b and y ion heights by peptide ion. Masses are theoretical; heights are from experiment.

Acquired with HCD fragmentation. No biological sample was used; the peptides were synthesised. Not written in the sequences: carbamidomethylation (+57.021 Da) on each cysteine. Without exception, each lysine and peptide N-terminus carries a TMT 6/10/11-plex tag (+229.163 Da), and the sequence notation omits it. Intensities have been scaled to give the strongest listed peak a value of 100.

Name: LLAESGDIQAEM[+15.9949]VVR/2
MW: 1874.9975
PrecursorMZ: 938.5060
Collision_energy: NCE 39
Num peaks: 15
175.119 41 y1
274.187 8 y2
343.254 100 b1
373.256 11 y3
456.338 46 b2
520.291 2 y4
527.375 31 b3
656.418 25 b4
743.450 8 b5
800.472 4 b6
915.498 42 b7
961.514 2 y8
1028.583 12 b8
1220.594 1 y11
1227.678 4 b10

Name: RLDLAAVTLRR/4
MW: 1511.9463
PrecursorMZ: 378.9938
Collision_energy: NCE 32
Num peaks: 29
175.119 36 y1
193.639 11 b1^2+
222.656 3 y3^2+
250.181 2 b2^2+
273.180 6 y4^2+
307.695 100 b3^2+
322.714 9 y5^2+
331.220 2 y2
358.232 31 y6^2+
364.237 14 b4^2+
386.271 4 b1
393.751 49 y7^2+
399.755 38 b5^2+
435.274 66 b6^2+
444.304 4 y3
446.952 9 b10^3+
450.293 48 y8^2+
484.808 15 b7^2+
507.806 8 y9^2+
535.332 6 b8^2+
545.352 6 y4
564.348 4 y10^2+
591.874 1 b9^2+
614.382 1 b3
644.420 2 y5
715.457 2 y6
727.466 1 b4
798.503 3 b5
869.541 5 b6

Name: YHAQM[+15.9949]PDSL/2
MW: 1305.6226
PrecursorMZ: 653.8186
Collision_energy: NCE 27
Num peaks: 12
219.134 3 y2
365.198 18 b4^2+
393.234 6 b1
431.214 100 y4
438.715 79 b5^2+
530.292 15 b2
544.755 70 b7^2+
578.249 15 y5
588.271 52 b8^2+
601.330 18 b3
729.388 33 b4
876.424 88 b5

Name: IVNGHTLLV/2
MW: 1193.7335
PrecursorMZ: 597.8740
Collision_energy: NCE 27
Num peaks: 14
231.170 4 y2
343.254 1 b1
344.254 1 y3
375.727 14 b5^2+
426.250 78 b6^2+
426.751 24 y8^2+
445.302 2 y4
482.793 100 b7^2+
539.335 96 b8^2+
556.366 1 b3
613.387 3 b4
750.446 7 b5
851.494 3 b6
852.494 1 y8

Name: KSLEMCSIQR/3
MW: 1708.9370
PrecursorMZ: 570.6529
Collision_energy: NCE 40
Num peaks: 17
175.119 100 y1
294.218 8 b1^2+
303.178 10 y2
337.734 24 b2^2+
394.276 21 b3^2+
416.262 7 y3
458.797 89 b4^2+
503.294 13 y4
524.317 32 b5^2+
604.333 52 b6^2+
647.849 43 b7^2+
663.324 11 y5
704.391 6 b8^2+
768.420 13 b9^2+
794.365 26 y6
923.407 15 y7
1123.523 19 y9

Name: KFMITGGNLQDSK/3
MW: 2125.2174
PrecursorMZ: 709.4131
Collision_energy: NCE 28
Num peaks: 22
367.752 6 b2^2+
376.276 17 y1
433.272 33 b3^2+
463.308 72 y2
489.814 50 b4^2+
540.338 39 b5^2+
568.849 17 b6^2+
574.809 6 y9^2+
578.335 67 y3
597.359 22 b7^2+
654.381 100 b8^2+
706.393 67 y4
710.923 89 b9^2+
774.952 39 b10^2+
819.477 17 y5
832.466 61 b11^2+
865.537 6 b3
978.621 6 b4
990.542 6 y7
1047.563 17 y8
1148.611 11 y9
1261.695 6 y10

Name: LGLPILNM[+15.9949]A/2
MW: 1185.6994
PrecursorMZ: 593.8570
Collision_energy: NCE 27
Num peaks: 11
237.090 48 y2
343.254 3 b1
351.133 46 y3
400.276 3 b2
464.217 18 y4
513.360 60 b3
610.413 4 b4
674.354 12 y6
723.497 100 b5
836.581 67 b6
950.624 31 b7

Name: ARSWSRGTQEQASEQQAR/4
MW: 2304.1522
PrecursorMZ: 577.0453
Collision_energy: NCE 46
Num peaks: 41
175.119 100 y1
229.158 23 b2^2+
246.156 34 y2
272.674 6 b3^2+
301.207 13 b1
325.189 8 b6^3+
344.196 3 b7^3+
365.714 3 b4^2+
374.215 37 y3
377.879 4 b8^3+
409.230 7 b5^2+
420.565 15 b9^3+
457.308 4 b2
463.579 48 b10^3+
487.280 5 b6^2+
502.273 73 y4
506.265 41 b11^3+
515.791 4 b7^2+
529.945 13 b12^3+
558.955 8 b13^3+
566.315 62 b8^2+
601.969 4 b14^3+
630.344 15 b9^2+
631.316 44 y5
687.342 8 b16^3+
694.865 57 b10^2+
718.348 76 y6
730.420 2 b4
758.895 22 b11^2+
788.377 2 y14^2+
789.385 48 y7
794.413 6 b12^2+
817.452 5 b5
837.929 4 b13^2+
881.417 3 y15^2+
902.450 6 b14^2+
917.444 12 y8
924.933 2 y16^2+
1046.486 4 y9
1174.545 1 y10
1332.614 2 y12